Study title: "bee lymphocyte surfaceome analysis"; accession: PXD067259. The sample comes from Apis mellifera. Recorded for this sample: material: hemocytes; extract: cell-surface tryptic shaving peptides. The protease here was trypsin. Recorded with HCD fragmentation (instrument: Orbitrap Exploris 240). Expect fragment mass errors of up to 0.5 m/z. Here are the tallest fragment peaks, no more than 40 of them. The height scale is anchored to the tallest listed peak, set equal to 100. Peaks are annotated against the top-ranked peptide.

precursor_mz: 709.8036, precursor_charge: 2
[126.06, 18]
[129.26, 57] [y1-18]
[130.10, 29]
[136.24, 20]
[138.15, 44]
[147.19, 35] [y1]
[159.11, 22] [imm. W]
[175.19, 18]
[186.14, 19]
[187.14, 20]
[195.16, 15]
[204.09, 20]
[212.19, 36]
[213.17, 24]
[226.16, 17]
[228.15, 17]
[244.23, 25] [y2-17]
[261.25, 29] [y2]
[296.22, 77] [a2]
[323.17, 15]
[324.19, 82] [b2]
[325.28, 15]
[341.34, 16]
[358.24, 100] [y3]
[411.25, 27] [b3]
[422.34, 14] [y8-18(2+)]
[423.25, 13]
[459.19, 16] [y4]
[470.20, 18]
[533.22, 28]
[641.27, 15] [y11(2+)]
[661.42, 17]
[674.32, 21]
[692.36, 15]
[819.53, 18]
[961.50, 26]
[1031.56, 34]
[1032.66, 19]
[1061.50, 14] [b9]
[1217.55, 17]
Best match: HWSM[+15.9949]EGESTPNK
ID confidence: 99%
Mods: oxidation on M4
Intensity explained: 47%
Cleavages seen: 7 of 11
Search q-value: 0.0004
From protein: Clathrin heavy chain (550716, A0A7M7RB98)
Species: Apis mellifera